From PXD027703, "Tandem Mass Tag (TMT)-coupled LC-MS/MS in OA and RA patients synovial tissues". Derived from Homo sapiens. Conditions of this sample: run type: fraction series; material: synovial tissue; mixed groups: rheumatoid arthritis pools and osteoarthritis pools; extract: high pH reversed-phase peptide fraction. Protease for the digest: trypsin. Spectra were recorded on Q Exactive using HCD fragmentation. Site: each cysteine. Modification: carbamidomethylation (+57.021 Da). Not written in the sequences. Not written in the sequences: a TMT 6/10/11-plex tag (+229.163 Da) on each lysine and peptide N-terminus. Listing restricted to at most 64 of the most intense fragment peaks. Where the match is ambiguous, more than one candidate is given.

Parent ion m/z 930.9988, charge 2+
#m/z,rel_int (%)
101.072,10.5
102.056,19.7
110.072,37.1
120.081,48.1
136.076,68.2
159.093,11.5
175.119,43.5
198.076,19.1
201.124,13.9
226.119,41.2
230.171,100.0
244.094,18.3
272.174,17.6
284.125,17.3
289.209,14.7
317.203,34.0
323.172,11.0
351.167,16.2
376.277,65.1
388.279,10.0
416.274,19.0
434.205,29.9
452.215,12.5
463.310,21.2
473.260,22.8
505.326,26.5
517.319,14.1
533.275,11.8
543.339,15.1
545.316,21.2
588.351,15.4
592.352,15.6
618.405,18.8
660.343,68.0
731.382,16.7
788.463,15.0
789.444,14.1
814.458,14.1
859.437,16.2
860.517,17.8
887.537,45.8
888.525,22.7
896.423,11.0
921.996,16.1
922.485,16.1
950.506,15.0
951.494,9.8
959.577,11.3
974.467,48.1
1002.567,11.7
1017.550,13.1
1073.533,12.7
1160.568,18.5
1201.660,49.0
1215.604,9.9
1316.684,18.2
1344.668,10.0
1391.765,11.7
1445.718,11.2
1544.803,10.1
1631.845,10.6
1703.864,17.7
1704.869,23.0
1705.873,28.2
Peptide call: SVEDAQDVSLALTQR, 0.99
Mods: only the fixed ones | Mass error: +2.1 ppm | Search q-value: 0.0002 | Protein: Collagen alpha-3(VI) chain (COL6A3, P12111) | Protein positions: 1755-1769 | Measured neutral mass: 1859.983 Da
Fragment annotation:
immonium Q 101.072
immonium E 102.056
y1+ 175.119
tag ion 230.171
a1+ 289.209
b1+ 317.203
a2+ 388.279
b2+ 416.274
y4+ 517.319
b3+ 545.316
y5+ 588.351
b4+ 660.343
b5+ 731.382
y7+ 788.463
b6+ 859.437
y8+ 887.537
prec-H2O++ 921.996
prec-NH3++ 922.485
b7+ 974.467
y9+ 1002.567
b8+ 1073.533
b9+ 1160.568
y11+ 1201.660
y12+ 1316.684
y13+ 1445.718
y14+ 1544.803